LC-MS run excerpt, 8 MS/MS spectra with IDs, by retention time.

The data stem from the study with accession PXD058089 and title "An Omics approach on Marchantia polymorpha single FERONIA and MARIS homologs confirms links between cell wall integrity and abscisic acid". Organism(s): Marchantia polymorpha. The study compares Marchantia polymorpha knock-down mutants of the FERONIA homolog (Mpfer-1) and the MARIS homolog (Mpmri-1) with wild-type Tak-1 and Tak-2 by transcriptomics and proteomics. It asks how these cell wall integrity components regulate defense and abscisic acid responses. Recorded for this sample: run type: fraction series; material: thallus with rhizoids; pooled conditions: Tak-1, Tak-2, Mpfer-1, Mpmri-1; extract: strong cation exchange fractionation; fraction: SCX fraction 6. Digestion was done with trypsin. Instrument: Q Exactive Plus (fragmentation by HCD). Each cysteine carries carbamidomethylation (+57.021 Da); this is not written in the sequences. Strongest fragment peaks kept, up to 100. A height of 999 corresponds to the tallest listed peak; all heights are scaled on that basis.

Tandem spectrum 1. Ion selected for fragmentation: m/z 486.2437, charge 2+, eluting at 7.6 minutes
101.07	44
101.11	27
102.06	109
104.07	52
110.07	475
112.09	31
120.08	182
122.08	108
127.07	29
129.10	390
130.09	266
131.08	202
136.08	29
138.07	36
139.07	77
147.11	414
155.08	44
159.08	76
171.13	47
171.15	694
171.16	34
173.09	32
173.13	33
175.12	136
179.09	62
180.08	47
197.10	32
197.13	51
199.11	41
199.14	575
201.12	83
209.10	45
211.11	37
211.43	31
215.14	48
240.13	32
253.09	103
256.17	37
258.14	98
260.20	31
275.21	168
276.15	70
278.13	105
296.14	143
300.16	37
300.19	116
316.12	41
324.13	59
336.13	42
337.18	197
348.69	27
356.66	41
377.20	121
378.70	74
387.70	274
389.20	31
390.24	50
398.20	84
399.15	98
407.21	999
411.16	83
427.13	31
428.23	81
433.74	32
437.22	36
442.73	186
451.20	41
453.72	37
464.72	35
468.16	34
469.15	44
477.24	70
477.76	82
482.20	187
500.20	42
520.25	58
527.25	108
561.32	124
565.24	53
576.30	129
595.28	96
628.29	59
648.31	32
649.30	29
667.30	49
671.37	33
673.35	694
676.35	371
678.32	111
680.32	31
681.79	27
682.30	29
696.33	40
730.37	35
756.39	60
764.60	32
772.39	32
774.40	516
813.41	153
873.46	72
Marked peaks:
407.21: y7 2+
110.07: immonium H
147.11: y1
129.10: y1-H2O
676.35: y6
130.09: y1-NH3
131.08: a2
482.20: b5
442.73: y8 2+
813.41: y7
296.14: b3
561.32: y5
377.20: y3
678.32: b7-H2O
102.06: immonium E
278.13: b3-H2O
258.14: y2-H2O
595.28: b6
398.20: y7-H2O 2+
411.16: b4
159.08: b2
477.24: p-H2O 2+
276.15: y2
324.13: int AHD
696.33: b7
300.16: int DAL
101.11: immonium K
Peptide matches:
  SAHDALTEK | almost certain, 99%
Precursor mass error: +0.9 ppm
Order taken from the database: none

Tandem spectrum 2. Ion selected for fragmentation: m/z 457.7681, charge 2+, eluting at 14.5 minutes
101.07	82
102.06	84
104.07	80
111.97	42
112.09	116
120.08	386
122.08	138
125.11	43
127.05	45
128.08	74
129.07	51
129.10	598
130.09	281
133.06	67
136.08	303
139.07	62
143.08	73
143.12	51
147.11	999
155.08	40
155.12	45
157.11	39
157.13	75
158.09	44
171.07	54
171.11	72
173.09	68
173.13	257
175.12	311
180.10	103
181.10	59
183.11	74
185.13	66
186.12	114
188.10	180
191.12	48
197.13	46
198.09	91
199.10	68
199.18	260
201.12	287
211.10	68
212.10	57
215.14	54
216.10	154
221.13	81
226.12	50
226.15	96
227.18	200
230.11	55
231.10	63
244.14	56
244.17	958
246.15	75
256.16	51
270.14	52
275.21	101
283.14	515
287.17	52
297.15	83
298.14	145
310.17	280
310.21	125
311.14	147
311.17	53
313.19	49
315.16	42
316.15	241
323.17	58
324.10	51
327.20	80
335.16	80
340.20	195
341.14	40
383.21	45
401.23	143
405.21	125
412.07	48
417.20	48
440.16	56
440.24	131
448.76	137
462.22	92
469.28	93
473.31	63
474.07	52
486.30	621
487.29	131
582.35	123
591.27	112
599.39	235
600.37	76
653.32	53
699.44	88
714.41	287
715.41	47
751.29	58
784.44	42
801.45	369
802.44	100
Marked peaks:
147.11: y1
486.30: y4
129.10: y1-H2O
801.45: y7
714.41: y6
201.12: b2
130.09: y1-NH3
173.13: a2
316.15: b3
599.39: y5
340.20: int PNK
298.14: b3-H2O
401.23: y7 2+
448.76: p-H2O 2+
582.35: y5-NH3
275.21: y2
469.28: y4-NH3
183.11: b2-H2O
Peptide matches:
  LSDIPNKK | almost certain, 99%
Precursor mass error: -1.8 ppm
Order taken from the database: P5-N6

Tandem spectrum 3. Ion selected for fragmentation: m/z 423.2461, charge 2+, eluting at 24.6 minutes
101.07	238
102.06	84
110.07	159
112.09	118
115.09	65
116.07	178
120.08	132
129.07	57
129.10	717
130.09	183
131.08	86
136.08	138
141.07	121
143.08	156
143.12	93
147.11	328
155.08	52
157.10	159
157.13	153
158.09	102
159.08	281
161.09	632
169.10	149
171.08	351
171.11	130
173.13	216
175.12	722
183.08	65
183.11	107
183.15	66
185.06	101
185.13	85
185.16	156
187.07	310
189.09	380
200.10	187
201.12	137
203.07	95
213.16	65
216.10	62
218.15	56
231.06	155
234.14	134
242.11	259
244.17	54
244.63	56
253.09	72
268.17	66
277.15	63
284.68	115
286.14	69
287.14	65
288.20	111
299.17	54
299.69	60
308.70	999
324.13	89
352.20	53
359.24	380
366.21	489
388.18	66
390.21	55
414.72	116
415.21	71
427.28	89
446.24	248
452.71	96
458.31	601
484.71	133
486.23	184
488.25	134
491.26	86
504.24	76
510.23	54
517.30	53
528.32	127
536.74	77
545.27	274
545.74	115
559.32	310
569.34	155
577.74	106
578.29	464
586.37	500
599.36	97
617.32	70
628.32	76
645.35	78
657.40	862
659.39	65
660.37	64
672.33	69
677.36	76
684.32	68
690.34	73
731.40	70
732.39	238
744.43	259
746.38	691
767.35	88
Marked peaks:
657.40: y6
175.12: y1
161.09: a2
458.31: y4
586.37: y5
359.24: y3
189.09: b2
171.08: b2-H2O
242.11: b3-H2O
744.43: y7
101.07: immonium Q
569.34: y5-NH3
112.09: immonium R-NH3
288.20: y2
158.09: y1-NH3
388.18: b4
287.14: int SAQ
299.17: int AQV
Peptide matches:
  TSAQVALR | almost certain, 99%
Precursor mass error: +1.2 ppm
Order taken from the database: none

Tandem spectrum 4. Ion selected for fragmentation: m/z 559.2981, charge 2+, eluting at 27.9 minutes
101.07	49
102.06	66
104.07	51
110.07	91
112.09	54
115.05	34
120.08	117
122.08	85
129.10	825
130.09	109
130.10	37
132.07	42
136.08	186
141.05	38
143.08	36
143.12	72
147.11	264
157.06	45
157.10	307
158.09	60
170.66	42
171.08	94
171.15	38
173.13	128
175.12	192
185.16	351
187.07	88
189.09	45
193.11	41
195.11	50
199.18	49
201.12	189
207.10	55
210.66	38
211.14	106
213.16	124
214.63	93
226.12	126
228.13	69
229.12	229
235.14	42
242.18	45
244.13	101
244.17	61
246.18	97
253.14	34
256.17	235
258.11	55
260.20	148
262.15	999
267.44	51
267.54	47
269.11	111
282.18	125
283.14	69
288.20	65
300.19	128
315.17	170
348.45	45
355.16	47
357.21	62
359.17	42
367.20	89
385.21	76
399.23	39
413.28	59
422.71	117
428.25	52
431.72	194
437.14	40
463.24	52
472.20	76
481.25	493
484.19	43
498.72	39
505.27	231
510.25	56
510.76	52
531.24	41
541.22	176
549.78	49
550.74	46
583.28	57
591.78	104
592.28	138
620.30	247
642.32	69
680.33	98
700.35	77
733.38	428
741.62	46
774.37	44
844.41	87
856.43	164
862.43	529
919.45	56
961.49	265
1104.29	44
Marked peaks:
262.15: y2
129.10: a2
862.43: y7
481.25: y8 2+
733.38: y6
157.10: b2
961.49: y8
620.30: y5
256.17: b3
505.27: y4
229.12: int VE
431.72: y7 2+
175.12: y1
201.12: int VE-CO
856.43: b8
422.71: y7-H2O 2+
244.13: int DK
367.20: y6 2+
844.41: y7-H2O
385.21: b4
102.06: immonium E
357.21: a4
158.09: y1-NH3
112.09: immonium R-NH3
463.24: b9-H2O 2+
359.17: y3-H2O
Peptide matches:
  GVVELDKDSR | almost certain, 99%
Precursor mass error: +3.7 ppm
Order taken from the database: G1-V2, K7-D8

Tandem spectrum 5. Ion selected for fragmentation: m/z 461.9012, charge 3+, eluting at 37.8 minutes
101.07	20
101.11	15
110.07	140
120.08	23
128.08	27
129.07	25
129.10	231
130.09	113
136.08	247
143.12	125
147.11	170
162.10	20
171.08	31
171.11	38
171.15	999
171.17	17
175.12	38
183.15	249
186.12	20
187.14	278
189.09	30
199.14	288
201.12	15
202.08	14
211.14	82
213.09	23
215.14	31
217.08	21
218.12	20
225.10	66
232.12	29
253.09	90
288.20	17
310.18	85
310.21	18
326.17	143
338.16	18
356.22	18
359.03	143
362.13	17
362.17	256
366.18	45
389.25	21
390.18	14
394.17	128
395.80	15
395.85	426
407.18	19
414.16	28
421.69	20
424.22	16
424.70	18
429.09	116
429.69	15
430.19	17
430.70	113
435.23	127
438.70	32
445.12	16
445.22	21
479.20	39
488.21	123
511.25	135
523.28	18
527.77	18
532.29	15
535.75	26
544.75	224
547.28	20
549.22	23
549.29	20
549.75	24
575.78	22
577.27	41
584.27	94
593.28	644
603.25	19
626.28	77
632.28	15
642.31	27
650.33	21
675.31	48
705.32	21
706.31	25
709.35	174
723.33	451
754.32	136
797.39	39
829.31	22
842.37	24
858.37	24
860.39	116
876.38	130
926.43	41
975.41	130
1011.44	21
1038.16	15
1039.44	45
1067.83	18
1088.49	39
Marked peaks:
171.15: a2
593.28: y10 2+
723.33: y6
395.85: y10 3+
199.14: b2
362.17: y6 2+
183.15: int PL-CO
136.08: immonium Y
129.10: y1-H2O
544.75: y9 2+
147.11: y1
326.17: int PLD
110.07: immonium H
511.25: y4
975.41: y8
488.21: y8 2+
860.39: y7
430.70: y7 2+
130.09: y1-NH3
584.27: y10-H2O 2+
253.09: int DH
310.18: y2
211.14: int PL
626.28: y5
225.10: int DH-CO
675.31: int PLDHPD
366.18: int LDH
479.20: y8-H2O 2+
414.16: int PDSN
535.75: y9-H2O 2+
842.37: y7-H2O
213.09: int PD
705.32: y6-H2O
421.69: y7-H2O 2+
424.22: y3
101.11: immonium K
202.08: int SN
Peptide matches:
  VVPLDHPDSNYK | almost certain, 99%
Precursor mass error: -0.9 ppm
Order taken from the database: none

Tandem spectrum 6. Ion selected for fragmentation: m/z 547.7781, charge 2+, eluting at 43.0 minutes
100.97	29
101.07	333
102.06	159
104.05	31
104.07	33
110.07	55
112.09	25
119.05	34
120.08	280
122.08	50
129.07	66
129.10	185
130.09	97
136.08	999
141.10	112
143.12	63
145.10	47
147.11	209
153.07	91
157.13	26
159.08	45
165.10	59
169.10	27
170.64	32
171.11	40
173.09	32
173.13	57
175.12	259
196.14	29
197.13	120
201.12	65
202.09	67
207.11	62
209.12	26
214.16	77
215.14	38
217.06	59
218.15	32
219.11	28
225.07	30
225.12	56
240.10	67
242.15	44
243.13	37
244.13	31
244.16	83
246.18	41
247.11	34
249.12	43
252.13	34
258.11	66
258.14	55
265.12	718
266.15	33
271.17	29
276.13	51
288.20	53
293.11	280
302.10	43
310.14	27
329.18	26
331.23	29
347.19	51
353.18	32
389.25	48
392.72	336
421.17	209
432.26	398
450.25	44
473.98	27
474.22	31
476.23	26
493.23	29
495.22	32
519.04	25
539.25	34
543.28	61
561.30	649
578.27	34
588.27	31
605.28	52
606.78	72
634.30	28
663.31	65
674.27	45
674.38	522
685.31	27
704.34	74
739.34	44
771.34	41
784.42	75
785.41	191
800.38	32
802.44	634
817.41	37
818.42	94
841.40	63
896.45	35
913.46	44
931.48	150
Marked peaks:
136.08: immonium Y
265.12: a2
561.30: y5
802.44: y7
674.38: y6
432.26: y4
392.72: y7-H2O 2+
101.07: immonium Q
293.11: b2
175.12: y1
421.17: b3
785.41: y7-NH3
102.06: immonium E
931.48: y8
214.16: int QI-CO
784.42: y7-H2O
240.10: int EQ-H2O
258.11: int EQ
201.12: int SL
173.13: int SL-CO
225.12: int IE-H2O
258.14: int GSL
288.20: y2
913.46: y8-H2O
242.15: int QI
215.14: int IE-CO
243.13: int IE
271.17: y2-NH3
329.18: y6-NH3 2+
112.09: immonium R-NH3
Peptide matches:
  YEQIEGSLR | almost certain, 99%
Precursor mass error: +1.1 ppm
Order taken from the database: G6-S7

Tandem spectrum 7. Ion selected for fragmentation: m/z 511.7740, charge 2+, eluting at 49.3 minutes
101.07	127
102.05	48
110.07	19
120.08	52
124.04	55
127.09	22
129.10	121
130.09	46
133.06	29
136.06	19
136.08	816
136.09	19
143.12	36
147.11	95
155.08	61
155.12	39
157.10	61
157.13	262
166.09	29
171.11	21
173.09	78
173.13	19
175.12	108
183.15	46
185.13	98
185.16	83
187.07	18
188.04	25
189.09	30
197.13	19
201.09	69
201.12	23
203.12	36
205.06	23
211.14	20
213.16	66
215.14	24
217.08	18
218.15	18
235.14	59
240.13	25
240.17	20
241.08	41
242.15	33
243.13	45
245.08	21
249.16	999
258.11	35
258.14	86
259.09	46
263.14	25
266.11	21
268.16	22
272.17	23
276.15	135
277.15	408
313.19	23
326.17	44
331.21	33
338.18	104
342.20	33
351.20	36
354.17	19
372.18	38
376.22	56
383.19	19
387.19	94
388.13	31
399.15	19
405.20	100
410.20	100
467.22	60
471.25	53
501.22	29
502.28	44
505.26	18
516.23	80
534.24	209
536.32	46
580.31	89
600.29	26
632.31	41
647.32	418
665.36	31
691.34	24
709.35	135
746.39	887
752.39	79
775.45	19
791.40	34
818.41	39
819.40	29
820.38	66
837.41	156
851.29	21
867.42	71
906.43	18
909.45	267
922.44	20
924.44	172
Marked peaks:
249.16: a2
746.39: y6
136.08: immonium Y
647.32: y5
277.15: b2
909.45: y7
534.24: y4
276.15: y2
129.10: y1-H2O
405.20: y3
147.11: y1
387.19: y3-H2O
258.14: y2-H2O
185.16: int VI-CO
516.23: y4-H2O
213.16: int VI
235.14: int YV-CO
376.22: b3
102.05: immonium E
130.09: y1-NH3
259.09: int EE
243.13: int IE
241.08: int EE-H2O
372.18: int IEE
342.20: int VIE
388.13: int EEE
501.22: int IEEE
263.14: int YV
215.14: int IE-CO
354.17: int IEE-H2O
Peptide matches:
  LYVIEEEK | almost certain, 99%
Precursor mass error: +0.3 ppm
Order taken from the database: none

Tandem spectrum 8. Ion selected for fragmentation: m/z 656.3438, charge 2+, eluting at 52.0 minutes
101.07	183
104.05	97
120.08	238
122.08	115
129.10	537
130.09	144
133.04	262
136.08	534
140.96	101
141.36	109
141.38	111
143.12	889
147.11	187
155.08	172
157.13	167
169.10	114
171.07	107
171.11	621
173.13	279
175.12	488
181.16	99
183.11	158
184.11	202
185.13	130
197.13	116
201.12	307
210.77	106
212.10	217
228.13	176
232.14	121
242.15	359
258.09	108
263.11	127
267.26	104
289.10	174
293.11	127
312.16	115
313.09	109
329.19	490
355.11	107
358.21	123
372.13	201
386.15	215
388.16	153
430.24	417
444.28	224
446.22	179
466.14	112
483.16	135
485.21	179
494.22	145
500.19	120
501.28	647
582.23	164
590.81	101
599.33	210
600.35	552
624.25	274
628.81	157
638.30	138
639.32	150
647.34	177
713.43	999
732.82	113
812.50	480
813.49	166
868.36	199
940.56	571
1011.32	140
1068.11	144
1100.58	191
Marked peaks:
713.43: y7
143.12: int VA-CO
501.28: y5
171.11: int VA
940.56: y9
600.35: y6
329.19: y3
175.12: y1
812.50: y8
430.24: y4
133.04: immonium C(cam)
212.10: b2
386.15: int PCQ
599.33: y11 2+
184.11: a2
372.13: b3
1100.58: y10
101.07: immonium Q
485.21: int PCQV
647.34: p-H2O 2+
228.13: int QV
289.10: int CQ
155.08: int PG
582.23: b5-NH3
483.16: b4-NH3
232.14: y2
500.19: b4
312.16: y3-NH3
258.09: int PC
355.11: b3-NH3
590.81: y11-NH3 2+
Peptide matches:
  NPCQVLVATPGR | almost certain, 99%
Precursor mass error: -2.6 ppm
Order taken from the database: none